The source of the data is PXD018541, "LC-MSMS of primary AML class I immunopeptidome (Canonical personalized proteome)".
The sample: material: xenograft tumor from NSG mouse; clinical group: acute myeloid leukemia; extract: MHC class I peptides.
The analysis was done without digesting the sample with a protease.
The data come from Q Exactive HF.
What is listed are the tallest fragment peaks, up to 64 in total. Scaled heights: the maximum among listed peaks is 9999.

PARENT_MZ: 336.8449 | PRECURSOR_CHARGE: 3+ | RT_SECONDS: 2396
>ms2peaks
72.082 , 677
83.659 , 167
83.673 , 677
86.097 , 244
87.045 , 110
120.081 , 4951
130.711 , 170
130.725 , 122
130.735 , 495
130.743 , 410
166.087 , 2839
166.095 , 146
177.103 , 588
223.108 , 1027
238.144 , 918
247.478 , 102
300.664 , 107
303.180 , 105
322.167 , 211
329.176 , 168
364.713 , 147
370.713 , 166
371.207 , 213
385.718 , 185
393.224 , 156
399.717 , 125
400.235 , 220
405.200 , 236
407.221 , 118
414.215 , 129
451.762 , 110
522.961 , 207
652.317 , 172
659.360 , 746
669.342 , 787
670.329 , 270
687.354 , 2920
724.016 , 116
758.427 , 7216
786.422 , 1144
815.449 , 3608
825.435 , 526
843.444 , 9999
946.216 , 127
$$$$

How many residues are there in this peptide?
The peptide has 9 residues.

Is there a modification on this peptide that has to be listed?
No modifications to list.

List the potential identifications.
REGRTSVGF - high

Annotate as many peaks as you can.
166.087	y1 +F
223.108	y2 +G
300.664	b5²⁺
687.354	b6 +S
786.422	b7 +V
843.444	b8 +G
669.342	b6-H2O
670.329	b6-NH3
825.435	b8-H2O
659.360	a6
758.427	a7
815.449	a8
72.082	imm V
120.081	imm F